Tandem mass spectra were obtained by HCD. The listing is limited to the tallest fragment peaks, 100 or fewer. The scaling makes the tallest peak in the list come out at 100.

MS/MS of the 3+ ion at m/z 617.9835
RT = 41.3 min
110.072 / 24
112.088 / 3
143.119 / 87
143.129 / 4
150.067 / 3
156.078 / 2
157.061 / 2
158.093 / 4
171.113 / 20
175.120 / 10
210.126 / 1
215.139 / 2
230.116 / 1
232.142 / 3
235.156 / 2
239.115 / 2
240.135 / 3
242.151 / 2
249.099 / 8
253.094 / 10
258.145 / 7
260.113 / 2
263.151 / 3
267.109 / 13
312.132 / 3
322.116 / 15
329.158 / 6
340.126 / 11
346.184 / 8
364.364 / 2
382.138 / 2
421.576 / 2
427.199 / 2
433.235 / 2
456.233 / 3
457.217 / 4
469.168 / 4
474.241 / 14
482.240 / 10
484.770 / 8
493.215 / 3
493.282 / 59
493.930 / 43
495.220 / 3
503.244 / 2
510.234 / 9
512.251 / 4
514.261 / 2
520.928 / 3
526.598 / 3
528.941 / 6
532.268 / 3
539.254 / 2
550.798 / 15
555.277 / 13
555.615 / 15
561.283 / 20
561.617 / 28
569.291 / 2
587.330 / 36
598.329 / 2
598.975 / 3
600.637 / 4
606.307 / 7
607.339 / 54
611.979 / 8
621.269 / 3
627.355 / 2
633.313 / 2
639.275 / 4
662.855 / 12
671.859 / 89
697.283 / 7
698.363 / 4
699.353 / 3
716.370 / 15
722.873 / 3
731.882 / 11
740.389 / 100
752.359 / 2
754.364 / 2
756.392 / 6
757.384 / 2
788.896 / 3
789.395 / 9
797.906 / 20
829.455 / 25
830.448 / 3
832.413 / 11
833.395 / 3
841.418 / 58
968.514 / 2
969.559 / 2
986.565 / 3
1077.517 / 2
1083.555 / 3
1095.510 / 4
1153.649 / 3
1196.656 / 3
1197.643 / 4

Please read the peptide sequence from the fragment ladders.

The precursor appears at m/z 617.9835 with charge 3+; its neutral mass is 1850.929 Da.

In the y series, reading runs from the C-terminus and begins at water plus a proton (19.018):
y1 175.120: +156.102 = R
y2 232.142: +57.022 = G
y3 346.184: +114.042 = N
y4 474.241: +128.057 = Q
y5 587.330: +113.089 = L/I
y6 716.370: +129.040 = E
y7 829.455: +113.085 = L/I
How far from the last y ion to MH+? 1022.48 = an unassigned stretch

Take a proton (1.007) as the start and read the b series from the N-terminus:
b2 171.113: +170.106 = a gap that fits A + V, or G + L/I (order open)
b3 258.145: +87.032 = S
b5 510.234: +252.089 = a gap that fits D + H (order open)
b6 639.275: +129.041 = E
b7 752.359: +113.084 = L/I

Joining the ladders at b 752.359 and y 829.455: 271.13 = a gap that fits D + R (order open)

Sequence with mass gaps: <gap 170.106>S<gap 252.089>EL<gap 271.13>LELQNGR. Any L could be I.

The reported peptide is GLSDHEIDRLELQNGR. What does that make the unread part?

The gap of 170.106 is GL, calculated 170.106.
The gap of 252.089 is DH, calculated 252.086.
The gap of 271.13 is DR, calculated 271.128.
Its calculated mass is 1850.923 Da, and the precursor gives 1850.929.

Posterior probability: 0.99
Assignments:
110.072 imm. H
112.088 imm. R-NH3
143.119 a2
158.093 y1-NH3
171.113 b2
175.120 y1
232.142 y2
239.115 internal HE-CO
240.135 b3-H2O
242.151 internal LQ
249.099 internal HE-H2O
253.094 internal DH
258.145 b3
267.109 internal HE
322.116 internal SDH-H2O
329.158 y3-NH3
340.126 internal SDH
346.184 y3
382.138 internal DHE
456.233 y4-H2O
457.217 y4-NH3
469.168 internal SDHE
474.241 y4
482.240 a5
484.770 y8-NH3++
493.282 y8++
495.220 internal DHEI
503.244 b9-H2O++
510.234 b5
512.251 b9++
514.261 internal EIDR
532.268 y13+++
550.798 y9++
561.283 y14+++
561.617 y14+++ iso1
587.330 y5
598.329 y10-H2O++
598.975 y15+++
607.339 y10++
611.979 parent-H2O+++
621.269 b6-H2O
633.313 b11++
639.275 b6
662.855 y11-H2O++
671.859 y11++
698.363 y6-H2O
699.353 y6-NH3
716.370 y6
731.882 y12-NH3++
740.389 y12++
752.359 b7
788.896 y13-H2O++
789.395 y13-NH3++
797.906 y13++
829.455 y7
832.413 y14-H2O++
841.418 y14++
1083.555 y9-NH3
1196.656 y10-NH3